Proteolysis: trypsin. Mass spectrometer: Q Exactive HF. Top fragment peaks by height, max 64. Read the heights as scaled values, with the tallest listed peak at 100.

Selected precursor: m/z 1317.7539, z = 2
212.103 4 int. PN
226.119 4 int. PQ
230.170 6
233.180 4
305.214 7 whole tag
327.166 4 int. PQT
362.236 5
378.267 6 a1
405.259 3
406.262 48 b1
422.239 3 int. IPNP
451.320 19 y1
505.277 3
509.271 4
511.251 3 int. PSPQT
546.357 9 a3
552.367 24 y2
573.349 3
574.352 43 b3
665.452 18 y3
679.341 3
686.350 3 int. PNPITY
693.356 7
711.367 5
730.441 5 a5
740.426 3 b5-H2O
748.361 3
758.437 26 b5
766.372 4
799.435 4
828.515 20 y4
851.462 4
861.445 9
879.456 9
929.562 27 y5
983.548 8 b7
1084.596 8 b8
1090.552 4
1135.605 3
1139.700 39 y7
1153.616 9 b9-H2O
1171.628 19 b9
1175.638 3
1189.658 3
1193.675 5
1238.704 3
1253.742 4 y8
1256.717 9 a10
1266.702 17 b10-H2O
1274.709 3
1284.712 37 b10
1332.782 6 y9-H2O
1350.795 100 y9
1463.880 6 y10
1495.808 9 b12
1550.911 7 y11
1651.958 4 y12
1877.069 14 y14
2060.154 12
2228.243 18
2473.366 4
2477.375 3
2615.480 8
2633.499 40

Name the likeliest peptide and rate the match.
(tmtpro)-TPAPSPQTSIPNPITYLTK(tmtpro) [99%]

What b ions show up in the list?
b1, b3, b5, b7, b8, b9, b10 and b12.

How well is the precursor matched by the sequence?
Expected m/z 1317.7536; deviation +0.3 ppm.

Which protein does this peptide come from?
NADH dehydrogenase [ubiquinone] 1 beta subcomplex subunit 10 (Ndufb10, A6HCX0), residues 17 to 35.